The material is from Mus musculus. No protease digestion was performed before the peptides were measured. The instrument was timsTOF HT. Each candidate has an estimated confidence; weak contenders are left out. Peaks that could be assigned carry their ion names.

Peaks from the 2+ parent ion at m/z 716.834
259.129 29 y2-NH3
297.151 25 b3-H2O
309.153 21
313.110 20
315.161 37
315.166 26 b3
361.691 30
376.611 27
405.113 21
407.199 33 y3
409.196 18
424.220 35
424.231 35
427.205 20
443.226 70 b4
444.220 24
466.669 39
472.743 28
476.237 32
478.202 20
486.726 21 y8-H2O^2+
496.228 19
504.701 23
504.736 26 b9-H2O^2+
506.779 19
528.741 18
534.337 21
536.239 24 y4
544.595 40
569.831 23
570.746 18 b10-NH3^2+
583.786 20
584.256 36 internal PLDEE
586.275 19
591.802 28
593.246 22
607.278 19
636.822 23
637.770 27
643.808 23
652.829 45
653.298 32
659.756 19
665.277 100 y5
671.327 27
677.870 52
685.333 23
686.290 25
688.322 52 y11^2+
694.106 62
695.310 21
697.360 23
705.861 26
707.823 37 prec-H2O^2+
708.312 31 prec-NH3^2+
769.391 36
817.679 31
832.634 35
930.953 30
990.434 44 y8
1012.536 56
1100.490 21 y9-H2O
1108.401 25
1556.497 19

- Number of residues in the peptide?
  Peptide length = 12 residues.

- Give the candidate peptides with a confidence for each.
  GKEQPLDEEMKE
Probability: 0.99

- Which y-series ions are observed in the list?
  y3, y4, y5, y8 and y11.

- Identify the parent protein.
  Sodium/potassium-transporting ATPase subunit alpha-3 (Atp1a3, Q6PIC6), residues 515 to 526.

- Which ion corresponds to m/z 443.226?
  m/z 443.226: b4, the first 4 residues (GKEQ), charge 1+.

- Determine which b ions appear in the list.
  b3 and b4.